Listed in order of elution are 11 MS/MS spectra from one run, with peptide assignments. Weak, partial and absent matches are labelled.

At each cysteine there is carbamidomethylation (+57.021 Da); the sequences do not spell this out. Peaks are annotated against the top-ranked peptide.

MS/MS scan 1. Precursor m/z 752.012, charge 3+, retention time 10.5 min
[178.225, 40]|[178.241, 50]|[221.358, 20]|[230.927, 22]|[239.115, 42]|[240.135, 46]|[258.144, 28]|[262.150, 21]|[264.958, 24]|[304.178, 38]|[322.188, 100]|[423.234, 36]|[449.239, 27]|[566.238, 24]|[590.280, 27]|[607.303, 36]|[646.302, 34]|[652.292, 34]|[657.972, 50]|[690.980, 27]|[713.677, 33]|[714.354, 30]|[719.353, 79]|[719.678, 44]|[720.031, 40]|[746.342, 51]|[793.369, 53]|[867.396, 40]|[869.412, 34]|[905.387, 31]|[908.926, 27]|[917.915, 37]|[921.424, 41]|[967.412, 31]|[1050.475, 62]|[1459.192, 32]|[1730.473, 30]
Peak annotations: 449.24 -> y(4); 607.30 -> y(6); 793.37 -> y(8); 921.42 -> y(9); 1050.48 -> y(10); 322.19 -> b(3); 423.23 -> b(4); 258.14 -> y(2)-17; 590.28 -> y(6)-17; 867.40 -> y(16)-98(2+); 304.18 -> b(3)-18; 652.29 -> b(6)-98; 719.35 -> parent-98(3+); 746.34 -> parent-17(3+); 239.12 -> internal HT
Proposed peptides: {"ALHTCS(ph)PTKKEQGEASSSQK": "80%", "ALHTCSPT(ph)KKEQGEASSSQK": "10%"}

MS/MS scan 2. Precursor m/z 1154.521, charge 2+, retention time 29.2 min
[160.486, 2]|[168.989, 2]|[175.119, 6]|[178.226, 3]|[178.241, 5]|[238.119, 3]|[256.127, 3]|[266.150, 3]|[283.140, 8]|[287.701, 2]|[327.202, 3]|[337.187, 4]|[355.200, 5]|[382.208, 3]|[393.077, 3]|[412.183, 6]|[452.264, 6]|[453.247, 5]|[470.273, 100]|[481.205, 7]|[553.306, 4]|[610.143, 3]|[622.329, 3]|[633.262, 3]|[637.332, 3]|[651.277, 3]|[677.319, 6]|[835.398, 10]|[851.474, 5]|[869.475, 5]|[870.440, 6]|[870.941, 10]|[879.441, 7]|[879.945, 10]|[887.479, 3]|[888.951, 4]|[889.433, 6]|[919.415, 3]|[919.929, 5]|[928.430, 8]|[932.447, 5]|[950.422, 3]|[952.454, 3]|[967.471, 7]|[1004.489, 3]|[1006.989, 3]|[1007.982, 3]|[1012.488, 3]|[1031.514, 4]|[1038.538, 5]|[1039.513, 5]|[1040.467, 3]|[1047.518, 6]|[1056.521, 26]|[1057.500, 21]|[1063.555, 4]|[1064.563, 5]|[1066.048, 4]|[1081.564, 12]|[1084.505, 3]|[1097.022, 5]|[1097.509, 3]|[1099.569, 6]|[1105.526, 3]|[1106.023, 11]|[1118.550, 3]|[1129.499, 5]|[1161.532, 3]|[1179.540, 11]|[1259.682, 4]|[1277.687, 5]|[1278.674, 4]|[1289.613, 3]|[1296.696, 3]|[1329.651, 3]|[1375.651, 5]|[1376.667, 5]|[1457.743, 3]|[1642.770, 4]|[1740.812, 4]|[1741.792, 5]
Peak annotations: 175.12 -> y(1); 470.27 -> y(4); 651.28 -> y(5); 967.47 -> y(8); 1179.54 -> y(10); 1375.65 -> y(12); 355.20 -> b(4); 637.33 -> b(7); 1129.50 -> b(11); 452.26 -> y(4)-18; 453.25 -> y(4)-17; 553.31 -> y(5)-98; 869.48 -> y(8)-98; 950.42 -> y(8)-17; 1081.56 -> y(10)-98; 1161.53 -> y(10)-18; 1277.69 -> y(12)-98; 928.43 -> y(17)-98(2+); 266.15 -> b(3)-18; 337.19 -> b(4)-18; 835.40 -> b(9)-98; 932.45 -> b(10)-98; 1031.51 -> b(11)-98; 1740.81 -> b(17)-98; 919.42 -> b(18)-98(2+); 327.20 -> a(4); 1105.53 -> parent-98(2+); 238.12 -> internal PSA-18; 256.13 -> internal PSA; 283.14 -> internal PGQ; 412.18 -> internal PGQE
Proposed peptides: {"VPSAPGQES(ph)PVPDTKST(ph)PPTR": "95%"}
PTMs: phosphorylation on S9 and phosphorylation on T17
Intensity explained: 50%
Bond coverage: 8 of 20
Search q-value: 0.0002

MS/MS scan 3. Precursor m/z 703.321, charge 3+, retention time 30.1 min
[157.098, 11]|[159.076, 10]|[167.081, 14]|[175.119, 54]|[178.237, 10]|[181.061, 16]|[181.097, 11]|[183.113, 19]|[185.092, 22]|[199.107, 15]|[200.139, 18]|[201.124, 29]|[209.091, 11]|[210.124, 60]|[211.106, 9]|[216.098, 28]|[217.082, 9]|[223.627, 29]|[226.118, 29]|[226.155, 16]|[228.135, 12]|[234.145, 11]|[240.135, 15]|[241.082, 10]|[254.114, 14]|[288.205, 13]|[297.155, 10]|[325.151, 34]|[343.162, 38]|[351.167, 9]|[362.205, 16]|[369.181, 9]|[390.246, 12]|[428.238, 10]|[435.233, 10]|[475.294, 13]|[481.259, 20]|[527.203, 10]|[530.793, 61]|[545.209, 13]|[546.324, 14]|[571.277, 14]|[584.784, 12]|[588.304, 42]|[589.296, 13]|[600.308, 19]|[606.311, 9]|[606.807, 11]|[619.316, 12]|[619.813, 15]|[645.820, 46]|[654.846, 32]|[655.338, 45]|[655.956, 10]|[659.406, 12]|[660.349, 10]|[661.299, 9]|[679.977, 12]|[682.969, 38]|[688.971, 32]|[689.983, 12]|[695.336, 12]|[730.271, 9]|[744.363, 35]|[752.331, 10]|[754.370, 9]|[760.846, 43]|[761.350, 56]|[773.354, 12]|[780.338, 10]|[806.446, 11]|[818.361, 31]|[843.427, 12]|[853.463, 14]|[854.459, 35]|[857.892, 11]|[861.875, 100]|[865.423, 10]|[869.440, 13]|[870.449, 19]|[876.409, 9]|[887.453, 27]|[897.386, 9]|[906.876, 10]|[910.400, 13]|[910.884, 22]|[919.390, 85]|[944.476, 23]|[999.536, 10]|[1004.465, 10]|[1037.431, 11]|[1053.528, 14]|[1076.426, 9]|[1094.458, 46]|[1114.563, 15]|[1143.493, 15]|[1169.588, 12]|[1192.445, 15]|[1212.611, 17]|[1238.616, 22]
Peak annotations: 175.12 -> y(1); 390.25 -> y(3); 606.31 -> y(5); 887.45 -> y(8); 773.35 -> b(8); 588.30 -> y(5)-18; 589.30 -> y(5)-17; 869.44 -> y(8)-18; 870.45 -> y(8)-17; 435.23 -> y(8)-18(2+); 1037.43 -> y(9)-17; 1053.53 -> y(10)-98; 619.32 -> y(12)-98(2+); 325.15 -> b(4)-64; 545.21 -> b(6)-18; 619.81 -> y(12)-98(2+) isotope
Proposed peptides: {"M(ox)GPSSSPIPSPS(ph)PSPTDSKR": "45%", "M(ox)GPSSSPIPSPSPS(ph)PTDSKR": "20%", "M(ox)GPSSSPIPS(ph)PSPSPTDSKR": "15%"}

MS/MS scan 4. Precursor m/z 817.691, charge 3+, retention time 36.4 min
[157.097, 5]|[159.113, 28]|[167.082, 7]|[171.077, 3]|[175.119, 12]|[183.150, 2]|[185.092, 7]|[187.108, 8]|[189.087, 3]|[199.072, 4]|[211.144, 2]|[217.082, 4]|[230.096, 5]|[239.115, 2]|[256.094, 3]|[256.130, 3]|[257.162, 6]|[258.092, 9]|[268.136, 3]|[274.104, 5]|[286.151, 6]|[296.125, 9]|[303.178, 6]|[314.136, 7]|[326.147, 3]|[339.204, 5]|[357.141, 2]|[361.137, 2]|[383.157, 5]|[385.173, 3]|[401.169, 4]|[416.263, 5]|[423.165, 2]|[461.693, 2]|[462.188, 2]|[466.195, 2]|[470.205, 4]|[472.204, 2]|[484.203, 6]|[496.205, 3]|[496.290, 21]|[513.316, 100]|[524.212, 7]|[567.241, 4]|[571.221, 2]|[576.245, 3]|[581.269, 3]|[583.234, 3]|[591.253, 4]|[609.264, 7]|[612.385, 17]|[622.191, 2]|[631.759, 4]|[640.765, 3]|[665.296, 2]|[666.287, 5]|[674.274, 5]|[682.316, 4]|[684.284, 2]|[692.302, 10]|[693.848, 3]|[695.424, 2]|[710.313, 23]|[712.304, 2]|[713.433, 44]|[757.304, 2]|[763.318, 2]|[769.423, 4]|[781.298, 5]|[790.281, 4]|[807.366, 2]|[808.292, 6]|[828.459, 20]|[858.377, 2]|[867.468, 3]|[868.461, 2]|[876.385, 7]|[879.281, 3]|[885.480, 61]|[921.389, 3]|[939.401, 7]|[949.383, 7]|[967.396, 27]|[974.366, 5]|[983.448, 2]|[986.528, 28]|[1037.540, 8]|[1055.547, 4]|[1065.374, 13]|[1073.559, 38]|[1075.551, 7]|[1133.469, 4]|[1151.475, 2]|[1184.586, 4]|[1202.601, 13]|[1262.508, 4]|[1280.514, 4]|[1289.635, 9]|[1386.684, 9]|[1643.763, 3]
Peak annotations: 175.12 -> y(1); 303.18 -> y(2); 416.26 -> y(3); 513.32 -> y(4); 257.16 -> y(4)(2+); 612.39 -> y(5); 713.43 -> y(6); 828.46 -> y(7); 885.48 -> y(8); 986.53 -> y(9); 1073.56 -> y(10); 1202.60 -> y(11); 1289.64 -> y(12); 1386.68 -> y(13); 693.85 -> y(13)(2+); 1643.76 -> y(15); 187.11 -> b(2); 808.29 -> b(7); 1065.37 -> b(9); 286.15 -> y(2)-17; 496.29 -> y(4)-17; 695.42 -> y(6)-18; 867.47 -> y(8)-18; 868.46 -> y(8)-17; 1055.55 -> y(10)-18; 1184.59 -> y(11)-18; 256.13 -> b(3)-98; 385.17 -> b(4)-98; 472.20 -> b(5)-98; 609.26 -> b(6)-98; 710.31 -> b(7)-98; 790.28 -> b(7)-18; 807.37 -> b(8)-98; 967.40 -> b(9)-98; 484.20 -> b(9)-98(2+); 1151.48 -> b(11)-98; 576.25 -> b(11)-98(2+); 1280.51 -> b(12)-98; 640.77 -> b(12)-98(2+); 684.28 -> b(13)-98(2+); 763.32 -> b(15)-98(2+); 159.11 -> a(2); 157.10 -> internal PS-28; 167.08 -> internal PS-18; 171.08 -> internal ST-18; 183.15 -> internal PL-28; 185.09 -> internal PS; 189.09 -> internal ST; 199.07 -> internal ES-18; 211.14 -> internal PL; 217.08 -> internal ES; 230.10 -> internal PC-28; 239.12 -> internal HT; 256.09 -> internal TGD-18; 258.09 -> internal PC; 274.10 -> internal TGD; 296.13 -> internal PSE-18; 314.14 -> internal PSE; 326.15 -> internal SHT; 339.20 -> internal PLQ; 361.14 -> internal STGD; 401.17 -> internal PSES; 571.22 -> internal PCPSE
Proposed peptides: {"SVS(ph)ESHTPCPSESTGDTVPLQR": "55%", "SVSES(ph)HTPCPSESTGDTVPLQR": "30%", "SVSESHT(ph)PCPSESTGDTVPLQR": "10%"}

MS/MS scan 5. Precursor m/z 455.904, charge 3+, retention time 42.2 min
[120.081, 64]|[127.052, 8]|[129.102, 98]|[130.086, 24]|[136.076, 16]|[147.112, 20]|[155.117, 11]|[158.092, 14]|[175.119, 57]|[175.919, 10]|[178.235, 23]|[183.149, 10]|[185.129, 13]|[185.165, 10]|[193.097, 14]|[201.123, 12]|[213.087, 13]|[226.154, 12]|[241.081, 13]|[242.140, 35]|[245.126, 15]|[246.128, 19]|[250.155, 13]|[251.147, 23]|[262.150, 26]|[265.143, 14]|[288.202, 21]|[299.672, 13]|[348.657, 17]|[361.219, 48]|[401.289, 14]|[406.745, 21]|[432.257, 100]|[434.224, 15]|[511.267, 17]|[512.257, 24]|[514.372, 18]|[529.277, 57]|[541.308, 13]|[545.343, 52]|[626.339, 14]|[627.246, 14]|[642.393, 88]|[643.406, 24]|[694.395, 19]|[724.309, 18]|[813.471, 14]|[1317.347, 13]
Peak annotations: 175.12 -> y(1); 262.15 -> y(2); 361.22 -> y(3); 432.26 -> y(4); 545.34 -> y(5); 642.39 -> y(6); 627.25 -> b(5); 724.31 -> b(6); 158.09 -> y(1)-17; 245.13 -> y(2)-17; 529.28 -> b(5)-98; 265.14 -> b(5)-98(2+); 185.13 -> internal LA; 120.08 -> F immonium
Proposed peptides: {"KFSS(ph)PPPLAVSR": "70%", "KFS(ph)SPPPLAVSR": "25%"}

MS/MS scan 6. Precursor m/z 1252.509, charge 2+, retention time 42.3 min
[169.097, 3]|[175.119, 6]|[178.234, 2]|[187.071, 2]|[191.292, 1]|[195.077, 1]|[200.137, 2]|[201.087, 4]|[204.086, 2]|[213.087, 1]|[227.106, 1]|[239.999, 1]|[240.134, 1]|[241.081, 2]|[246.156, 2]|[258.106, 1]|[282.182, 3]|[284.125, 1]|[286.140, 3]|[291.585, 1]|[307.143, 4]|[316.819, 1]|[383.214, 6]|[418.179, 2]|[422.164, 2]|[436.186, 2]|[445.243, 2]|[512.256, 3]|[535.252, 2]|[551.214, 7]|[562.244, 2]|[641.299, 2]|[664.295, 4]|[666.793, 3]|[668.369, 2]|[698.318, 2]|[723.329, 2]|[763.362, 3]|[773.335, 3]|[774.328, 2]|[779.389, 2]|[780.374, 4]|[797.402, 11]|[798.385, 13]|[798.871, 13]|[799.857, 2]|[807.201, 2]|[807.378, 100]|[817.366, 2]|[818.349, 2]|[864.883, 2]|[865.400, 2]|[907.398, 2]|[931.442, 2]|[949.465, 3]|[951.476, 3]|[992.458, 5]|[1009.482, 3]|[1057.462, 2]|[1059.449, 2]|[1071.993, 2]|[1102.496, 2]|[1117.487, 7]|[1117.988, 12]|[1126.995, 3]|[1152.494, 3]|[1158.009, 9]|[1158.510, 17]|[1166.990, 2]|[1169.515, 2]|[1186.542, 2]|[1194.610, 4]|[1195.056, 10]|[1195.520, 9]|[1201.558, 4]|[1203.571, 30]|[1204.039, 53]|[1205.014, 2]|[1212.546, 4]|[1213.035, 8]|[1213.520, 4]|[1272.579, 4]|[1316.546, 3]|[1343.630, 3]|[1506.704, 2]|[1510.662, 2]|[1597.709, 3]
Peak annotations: 175.12 -> y(1); 246.16 -> y(2); 383.21 -> y(3); 512.26 -> y(4); 797.40 -> y(6); 1009.48 -> y(8); 1169.52 -> y(9); 666.79 -> y(10)(2+); 723.33 -> y(11)(2+); 807.38 -> y(13)(2+); 864.88 -> y(14)(2+); 286.14 -> b(3); 779.39 -> y(6)-18; 780.37 -> y(6)-17; 992.46 -> y(8)-17; 1152.49 -> y(9)-17; 798.87 -> y(13)-17(2+); 1117.49 -> y(18)-98(2+); 282.18 -> internal PAL; 284.13 -> internal DPA; 445.24 -> internal PALY; 1117.99 -> y(18)-98(2+) isotope
Proposed peptides: {"GDIYCS(ph)DPALYCPDEREHAR": "95%"}
PTMs: phosphorylation on S6
Intensity explained: 41%
Bond coverage: 12 of 19

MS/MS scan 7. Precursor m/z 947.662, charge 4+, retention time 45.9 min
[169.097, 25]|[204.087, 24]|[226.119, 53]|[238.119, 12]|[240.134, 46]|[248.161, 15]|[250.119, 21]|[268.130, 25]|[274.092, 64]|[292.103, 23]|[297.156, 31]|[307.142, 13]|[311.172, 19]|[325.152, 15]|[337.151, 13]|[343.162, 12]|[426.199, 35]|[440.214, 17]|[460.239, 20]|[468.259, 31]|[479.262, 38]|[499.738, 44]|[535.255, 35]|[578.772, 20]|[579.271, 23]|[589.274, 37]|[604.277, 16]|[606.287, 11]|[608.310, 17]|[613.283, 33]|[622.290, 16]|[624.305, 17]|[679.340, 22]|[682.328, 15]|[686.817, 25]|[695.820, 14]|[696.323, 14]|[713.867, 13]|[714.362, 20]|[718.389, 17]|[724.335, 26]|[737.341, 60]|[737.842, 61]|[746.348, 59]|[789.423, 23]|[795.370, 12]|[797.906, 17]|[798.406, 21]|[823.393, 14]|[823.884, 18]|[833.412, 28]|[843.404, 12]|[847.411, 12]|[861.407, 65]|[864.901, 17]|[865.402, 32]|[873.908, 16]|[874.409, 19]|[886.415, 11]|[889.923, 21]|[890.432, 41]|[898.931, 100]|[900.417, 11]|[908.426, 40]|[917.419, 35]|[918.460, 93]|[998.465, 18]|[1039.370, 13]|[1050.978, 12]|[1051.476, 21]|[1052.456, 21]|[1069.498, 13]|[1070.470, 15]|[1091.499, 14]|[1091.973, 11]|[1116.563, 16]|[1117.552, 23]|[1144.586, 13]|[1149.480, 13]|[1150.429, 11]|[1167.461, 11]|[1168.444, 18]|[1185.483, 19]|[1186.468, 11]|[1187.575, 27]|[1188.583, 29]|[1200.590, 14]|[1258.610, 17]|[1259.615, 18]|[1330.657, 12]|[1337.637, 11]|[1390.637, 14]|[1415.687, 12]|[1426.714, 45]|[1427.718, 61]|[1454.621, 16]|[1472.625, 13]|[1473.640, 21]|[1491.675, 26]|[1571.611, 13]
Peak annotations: 468.26 -> y(4); 1039.37 -> y(9); 861.41 -> b(9); 998.47 -> b(10); 499.74 -> b(10)(2+); 1069.50 -> b(11); 535.26 -> b(11)(2+); 578.77 -> b(12)(2+); 622.29 -> b(13)(2+); 1390.64 -> b(14); 695.82 -> b(14)(2+); 1491.68 -> b(15); 746.35 -> b(15)(2+); 823.39 -> b(17)(2+); 873.91 -> b(18)(2+); 917.42 -> b(19)(2+); 226.12 -> y(4)-17(2+); 624.31 -> y(6)-98; 1185.48 -> y(11)-98; 1472.63 -> y(14)-98; 843.40 -> b(9)-18; 1051.48 -> b(11)-18; 613.28 -> b(13)-18(2+); 686.82 -> b(14)-18(2+); 737.34 -> b(15)-18(2+); 737.84 -> b(15)-17(2+); 864.90 -> b(18)-18(2+); 865.40 -> b(18)-17(2+); 908.43 -> b(19)-18(2+); 1050.98 -> b(22)-18(2+); 833.41 -> a(9); 343.16 -> internal PGTS; 440.21 -> internal PGTSP; 579.27 -> b(12)(2+) isotope; 696.32 -> b(14)(2+) isotope; 874.41 -> b(18)(2+) isotope; 1473.64 -> y(14)-98 isotope
Proposed peptides: {"SRGEGSSSLHASSFTPGTSPTSVSSLDEDSDSS(ph)PSHK": "65%", "SRGEGSSSLHASSFTPGTSPTSVSSLDEDSDS(ph)SPSHK": "15%"}

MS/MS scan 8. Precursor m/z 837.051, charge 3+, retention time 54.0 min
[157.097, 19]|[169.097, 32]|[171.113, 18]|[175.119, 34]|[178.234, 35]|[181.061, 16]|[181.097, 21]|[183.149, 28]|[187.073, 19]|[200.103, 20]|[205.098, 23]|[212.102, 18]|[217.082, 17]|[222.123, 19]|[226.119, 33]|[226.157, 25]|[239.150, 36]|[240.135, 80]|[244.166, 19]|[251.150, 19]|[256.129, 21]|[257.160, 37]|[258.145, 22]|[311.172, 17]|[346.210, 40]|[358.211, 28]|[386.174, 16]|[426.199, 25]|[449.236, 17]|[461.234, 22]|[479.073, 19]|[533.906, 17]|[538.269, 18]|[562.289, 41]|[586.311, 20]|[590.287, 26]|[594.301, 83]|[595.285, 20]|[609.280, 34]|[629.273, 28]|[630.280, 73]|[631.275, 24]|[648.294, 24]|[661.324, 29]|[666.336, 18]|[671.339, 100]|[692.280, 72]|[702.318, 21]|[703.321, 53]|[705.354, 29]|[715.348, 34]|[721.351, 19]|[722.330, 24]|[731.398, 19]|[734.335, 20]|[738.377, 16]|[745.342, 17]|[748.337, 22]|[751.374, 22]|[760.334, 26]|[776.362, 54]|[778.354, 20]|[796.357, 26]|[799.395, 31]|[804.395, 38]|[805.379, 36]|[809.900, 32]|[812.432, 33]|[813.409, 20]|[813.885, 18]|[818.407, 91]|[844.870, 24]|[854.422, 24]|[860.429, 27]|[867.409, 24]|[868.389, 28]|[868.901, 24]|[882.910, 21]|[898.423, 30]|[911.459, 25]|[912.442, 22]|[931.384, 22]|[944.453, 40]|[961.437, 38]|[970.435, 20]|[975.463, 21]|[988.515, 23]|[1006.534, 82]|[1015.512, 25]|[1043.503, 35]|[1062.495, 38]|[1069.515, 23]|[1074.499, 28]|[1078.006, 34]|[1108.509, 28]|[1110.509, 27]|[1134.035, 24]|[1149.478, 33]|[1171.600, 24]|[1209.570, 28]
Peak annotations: 346.21 -> y(3); 461.23 -> y(4); 562.29 -> y(5); 812.43 -> y(7); 1006.53 -> y(9); 867.41 -> y(14)(2+); 257.16 -> b(2); 590.29 -> b(5); 661.32 -> b(6); 776.36 -> b(7); 595.29 -> b(10)(2+); 258.15 -> y(2)-17; 988.52 -> y(9)-18; 818.41 -> y(14)-98(2+); 1078.01 -> y(19)-98(2+); 239.15 -> b(2)-18; 240.14 -> b(2)-17; 311.17 -> b(3)-17; 703.32 -> b(12)-98(2+); 868.90 -> b(15)-98(2+); 804.40 -> parent-98(3+)
Proposed peptides: {"KQAFDADPCRFS(ph)PPHLTDAQK": "99%"}
PTMs: phosphorylation on S12
Intensity explained: 28%
Bond coverage: 10 of 20
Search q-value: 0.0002

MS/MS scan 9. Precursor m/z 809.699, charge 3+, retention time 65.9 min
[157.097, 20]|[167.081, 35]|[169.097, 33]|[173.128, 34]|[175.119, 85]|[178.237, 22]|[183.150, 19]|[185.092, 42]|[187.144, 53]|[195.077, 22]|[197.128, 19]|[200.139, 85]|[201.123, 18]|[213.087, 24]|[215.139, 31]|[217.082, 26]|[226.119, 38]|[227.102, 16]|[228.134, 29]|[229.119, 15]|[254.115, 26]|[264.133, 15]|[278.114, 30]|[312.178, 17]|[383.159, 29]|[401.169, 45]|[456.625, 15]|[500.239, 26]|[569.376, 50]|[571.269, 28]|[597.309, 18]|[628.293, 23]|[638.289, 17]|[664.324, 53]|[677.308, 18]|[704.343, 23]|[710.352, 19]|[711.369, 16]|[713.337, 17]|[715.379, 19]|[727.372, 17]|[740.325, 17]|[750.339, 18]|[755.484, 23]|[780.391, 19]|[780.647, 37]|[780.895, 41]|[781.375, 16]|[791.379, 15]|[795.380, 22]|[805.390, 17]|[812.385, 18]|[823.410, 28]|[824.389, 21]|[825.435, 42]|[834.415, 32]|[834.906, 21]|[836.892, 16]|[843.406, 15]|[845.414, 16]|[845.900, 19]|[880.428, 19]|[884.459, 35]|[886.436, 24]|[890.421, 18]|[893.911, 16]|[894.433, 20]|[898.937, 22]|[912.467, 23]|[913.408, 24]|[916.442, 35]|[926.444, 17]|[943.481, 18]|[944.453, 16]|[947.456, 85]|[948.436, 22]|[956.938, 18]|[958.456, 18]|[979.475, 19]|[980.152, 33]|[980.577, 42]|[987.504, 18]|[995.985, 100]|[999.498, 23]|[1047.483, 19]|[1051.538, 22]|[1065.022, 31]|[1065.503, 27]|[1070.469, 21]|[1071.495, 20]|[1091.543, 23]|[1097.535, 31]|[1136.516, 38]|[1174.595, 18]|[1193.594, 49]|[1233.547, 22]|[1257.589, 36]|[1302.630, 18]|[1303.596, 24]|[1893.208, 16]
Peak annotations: 823.41 -> y(8); 1136.52 -> y(11); 185.09 -> b(2); 401.17 -> b(4); 500.24 -> b(5); 571.27 -> b(6); 628.29 -> b(7); 926.44 -> b(11); 805.39 -> y(8)-18; 167.08 -> b(2)-18; 254.12 -> b(3)-18; 383.16 -> b(4)-18; 780.39 -> b(9)-18; 1193.59 -> b(14)-98; 157.10 -> a(2)
Proposed peptides: {"(ac)-AASEVAGLGAGTPS(ph)PSESSALCASK": "60%", "(ac)-AASEVAGLGAGT(ph)PSPSESSALCASK": "20%"}

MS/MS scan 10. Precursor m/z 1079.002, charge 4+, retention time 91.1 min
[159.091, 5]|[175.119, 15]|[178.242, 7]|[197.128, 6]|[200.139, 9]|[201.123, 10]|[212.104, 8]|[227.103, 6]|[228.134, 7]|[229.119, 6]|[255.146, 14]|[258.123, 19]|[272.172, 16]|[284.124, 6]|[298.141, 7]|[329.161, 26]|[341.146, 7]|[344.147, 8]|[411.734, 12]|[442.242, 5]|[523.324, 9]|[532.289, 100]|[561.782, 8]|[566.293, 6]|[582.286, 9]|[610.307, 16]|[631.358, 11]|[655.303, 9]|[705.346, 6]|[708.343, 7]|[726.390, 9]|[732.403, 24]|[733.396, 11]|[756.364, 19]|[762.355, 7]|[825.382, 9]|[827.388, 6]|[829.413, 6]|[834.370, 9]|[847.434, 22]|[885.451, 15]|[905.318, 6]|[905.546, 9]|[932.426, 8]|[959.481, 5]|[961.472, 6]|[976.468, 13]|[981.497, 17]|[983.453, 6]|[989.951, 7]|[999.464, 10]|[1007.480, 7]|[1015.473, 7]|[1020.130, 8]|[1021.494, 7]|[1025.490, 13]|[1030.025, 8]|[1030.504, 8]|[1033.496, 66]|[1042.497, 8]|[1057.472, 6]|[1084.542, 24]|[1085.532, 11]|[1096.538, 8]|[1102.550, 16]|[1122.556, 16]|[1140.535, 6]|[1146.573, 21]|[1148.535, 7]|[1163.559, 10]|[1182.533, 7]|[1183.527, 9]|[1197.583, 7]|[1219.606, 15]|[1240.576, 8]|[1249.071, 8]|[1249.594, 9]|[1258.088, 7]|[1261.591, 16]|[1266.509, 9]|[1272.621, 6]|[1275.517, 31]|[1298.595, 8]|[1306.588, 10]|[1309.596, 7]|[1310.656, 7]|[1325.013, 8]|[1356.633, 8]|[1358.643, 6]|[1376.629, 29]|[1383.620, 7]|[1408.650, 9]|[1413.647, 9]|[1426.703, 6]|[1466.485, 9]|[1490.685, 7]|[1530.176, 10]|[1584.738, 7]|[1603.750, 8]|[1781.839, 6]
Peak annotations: 175.12 -> y(1); 272.17 -> y(2); 532.29 -> y(4); 631.36 -> y(5); 732.40 -> y(6); 847.43 -> y(7); 976.47 -> y(8); 1033.50 -> y(9); 1146.57 -> y(10); 1261.59 -> y(11); 1376.63 -> y(12); 1603.75 -> y(14); 566.29 -> b(5); 983.45 -> b(8); 1309.60 -> b(11); 655.30 -> b(11)(2+); 1408.65 -> b(12); 762.36 -> b(13)(2+); 834.37 -> b(15)(2+); 255.15 -> y(2)-17; 829.41 -> y(7)-18; 1015.47 -> y(9)-18; 1358.64 -> y(12)-18; 1007.48 -> y(18)-18(2+); 1258.09 -> y(24)-18(2+); 298.14 -> b(3)-18; 885.45 -> b(8)-98; 825.38 -> b(15)-18(2+); 932.43 -> b(17)-18(2+); 989.95 -> b(18)-18(2+); 1183.53 -> b(23)-17(2+); 197.13 -> internal VP; 200.14 -> internal QV-28; 201.12 -> internal SI; 228.13 -> internal QV; 229.12 -> internal LD; 344.15 -> internal IDD
Proposed peptides: {"DSILHLHS(ph)PTQVDSGITDNGGGTLDVNIDDIGEDTVPYPR": "85%"}
PTMs: phosphorylation on S8
Intensity explained: 47%
Bond coverage: 18 of 39
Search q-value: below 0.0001

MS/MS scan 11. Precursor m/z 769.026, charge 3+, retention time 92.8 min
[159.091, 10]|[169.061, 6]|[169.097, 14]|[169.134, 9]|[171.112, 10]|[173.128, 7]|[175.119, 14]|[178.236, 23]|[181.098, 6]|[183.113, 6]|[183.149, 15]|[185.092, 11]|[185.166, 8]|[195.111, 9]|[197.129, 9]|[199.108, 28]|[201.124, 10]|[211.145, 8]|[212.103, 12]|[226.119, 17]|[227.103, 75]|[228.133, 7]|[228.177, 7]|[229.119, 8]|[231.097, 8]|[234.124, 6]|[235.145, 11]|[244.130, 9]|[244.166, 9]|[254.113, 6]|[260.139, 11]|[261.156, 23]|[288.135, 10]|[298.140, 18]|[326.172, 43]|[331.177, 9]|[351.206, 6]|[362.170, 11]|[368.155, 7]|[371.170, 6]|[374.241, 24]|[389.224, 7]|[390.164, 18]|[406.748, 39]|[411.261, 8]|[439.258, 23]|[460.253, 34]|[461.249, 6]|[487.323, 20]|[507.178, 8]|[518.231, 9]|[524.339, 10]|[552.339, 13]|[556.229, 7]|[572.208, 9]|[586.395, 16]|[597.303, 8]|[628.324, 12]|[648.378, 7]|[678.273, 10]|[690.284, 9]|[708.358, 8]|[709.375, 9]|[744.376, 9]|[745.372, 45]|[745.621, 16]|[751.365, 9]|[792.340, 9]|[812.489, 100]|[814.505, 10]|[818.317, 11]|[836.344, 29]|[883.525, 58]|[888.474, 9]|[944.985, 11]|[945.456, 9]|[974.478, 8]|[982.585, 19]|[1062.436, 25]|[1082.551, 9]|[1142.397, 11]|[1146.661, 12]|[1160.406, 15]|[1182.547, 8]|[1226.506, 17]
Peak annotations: 261.16 -> y(2); 374.24 -> y(3); 487.32 -> y(4); 244.17 -> y(4)(2+); 586.40 -> y(5); 812.49 -> y(7); 406.75 -> y(7)(2+); 883.53 -> y(8); 982.59 -> y(9); 288.14 -> b(2); 1160.41 -> b(9); 244.13 -> y(2)-17; 371.17 -> b(3)-18; 678.27 -> b(5)-18; 836.34 -> b(7)-98; 1062.44 -> b(9)-98; 1142.40 -> b(9)-18; 260.14 -> a(2); 298.14 -> internal APE; 326.17 -> internal PEV; 390.16 -> internal PEY; 439.26 -> internal PEVI; 552.34 -> internal PEVIL; 159.09 -> W immonium
Proposed peptides: {"TWTFCGT(ph)PEYVAPEVILNK": "50%", "TWT(ph)FCGTPEYVAPEVILNK": "35%", "T(ph)WTFCGTPEYVAPEVILNK": "10%"}

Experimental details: This sample is of Mus musculus origin. Sample conditions: strain: C57; material: sensorimotor cortex homogenate; treatment: monomeric alpha-synuclein (control); time: 3 months post-injection; extract: phosphopeptide enrichment (PolyMAC). Digestion enzyme: trypsin. Setup: Orbitrap Fusion Lumos, HCD.